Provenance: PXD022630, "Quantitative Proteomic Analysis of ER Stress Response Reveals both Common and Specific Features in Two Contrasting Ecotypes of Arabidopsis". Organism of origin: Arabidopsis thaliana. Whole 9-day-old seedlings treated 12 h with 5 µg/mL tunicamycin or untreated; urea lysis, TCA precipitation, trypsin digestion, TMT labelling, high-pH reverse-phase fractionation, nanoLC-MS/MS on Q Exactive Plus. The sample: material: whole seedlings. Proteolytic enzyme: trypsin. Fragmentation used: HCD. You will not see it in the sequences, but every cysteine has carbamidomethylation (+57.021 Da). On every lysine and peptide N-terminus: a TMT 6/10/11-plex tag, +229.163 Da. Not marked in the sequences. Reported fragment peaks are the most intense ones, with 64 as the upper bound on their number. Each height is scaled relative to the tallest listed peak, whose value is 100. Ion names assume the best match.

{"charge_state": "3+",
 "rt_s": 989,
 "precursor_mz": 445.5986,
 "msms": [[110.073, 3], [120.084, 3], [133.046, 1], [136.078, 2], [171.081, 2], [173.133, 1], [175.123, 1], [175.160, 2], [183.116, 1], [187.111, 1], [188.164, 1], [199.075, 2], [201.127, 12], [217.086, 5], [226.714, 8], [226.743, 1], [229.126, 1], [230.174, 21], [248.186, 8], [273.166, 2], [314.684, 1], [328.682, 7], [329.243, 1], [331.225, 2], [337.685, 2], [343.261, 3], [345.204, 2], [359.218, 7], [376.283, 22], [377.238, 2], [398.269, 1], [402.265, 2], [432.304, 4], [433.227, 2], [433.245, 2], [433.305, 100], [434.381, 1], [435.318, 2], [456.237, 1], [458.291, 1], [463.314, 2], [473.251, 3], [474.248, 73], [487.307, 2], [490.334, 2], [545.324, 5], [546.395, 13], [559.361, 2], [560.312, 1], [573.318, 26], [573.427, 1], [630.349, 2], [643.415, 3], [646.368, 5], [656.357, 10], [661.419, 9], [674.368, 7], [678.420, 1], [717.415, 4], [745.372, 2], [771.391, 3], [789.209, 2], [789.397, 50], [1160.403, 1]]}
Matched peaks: 376.283 -> y(1) +K, 433.305 -> y(2) +G, 546.395 -> y(3) +L, 661.419 -> y(4) +D, 359.218 -> b(1) +E, 474.248 -> b(2) +D, 573.318 -> b(3) +V, 674.368 -> b(4) +T, 789.397 -> b(5) +D, 643.415 -> y(4)-H2O, 456.237 -> b(2)-H2O, 656.357 -> b(4)-H2O, 771.391 -> b(5)-H2O, 331.225 -> a(1), 545.324 -> a(3), 646.368 -> a(4), 173.133 -> int. VT-CO, 183.116 -> int. VT-H2O, 199.075 -> int. TD-H2O, 201.127 -> int. VT, 217.086 -> int. TD, 229.126 -> int. DL, 230.174 -> cleaved tag
Possible identities:
* EDVTDLGK (high, 99%)
PTMs: only the fixed ones | Calculated monoisotopic mass: 1333.7495 Da | Matched intensity: 80% | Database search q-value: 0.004 | Precursor neutral mass: 1333.774 Da